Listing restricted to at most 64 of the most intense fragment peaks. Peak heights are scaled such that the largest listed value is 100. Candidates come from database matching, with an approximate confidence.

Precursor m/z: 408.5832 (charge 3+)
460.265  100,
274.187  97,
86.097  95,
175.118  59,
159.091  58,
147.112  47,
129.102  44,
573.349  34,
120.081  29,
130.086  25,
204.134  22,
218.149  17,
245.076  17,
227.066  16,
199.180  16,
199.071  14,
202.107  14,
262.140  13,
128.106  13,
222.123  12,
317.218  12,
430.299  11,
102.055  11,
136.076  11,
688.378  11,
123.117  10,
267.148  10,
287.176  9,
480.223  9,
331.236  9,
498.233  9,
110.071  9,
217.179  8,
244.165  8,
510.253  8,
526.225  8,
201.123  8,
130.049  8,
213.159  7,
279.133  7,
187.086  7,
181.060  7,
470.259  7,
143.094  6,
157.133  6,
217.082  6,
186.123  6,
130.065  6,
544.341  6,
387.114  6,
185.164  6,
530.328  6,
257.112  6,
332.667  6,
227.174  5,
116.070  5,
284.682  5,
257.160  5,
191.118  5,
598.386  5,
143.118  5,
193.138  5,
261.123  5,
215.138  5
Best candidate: [Delta:H(2)C(2)]-LSKDPNIVIAK - 80%
Neutral mass: 1222.728 Da
Fragment annotation: 86.097 (immonium L/I), 129.102 (y1-H2O), 130.086 (y1-NH3), 147.112 (y1), 201.123 (y2-NH3), 218.149 (y2), 331.236 (y3), 332.667 (b6-NH3 2+), 430.299 (y4), 470.259 (b4)

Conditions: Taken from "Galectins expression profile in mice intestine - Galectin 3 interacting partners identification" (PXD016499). Sample species: Mus musculus. Recorded for this sample: strain: C57BL/6; material: jejunum enterocytes. enzyme=trypsin. Fragmented by HCD.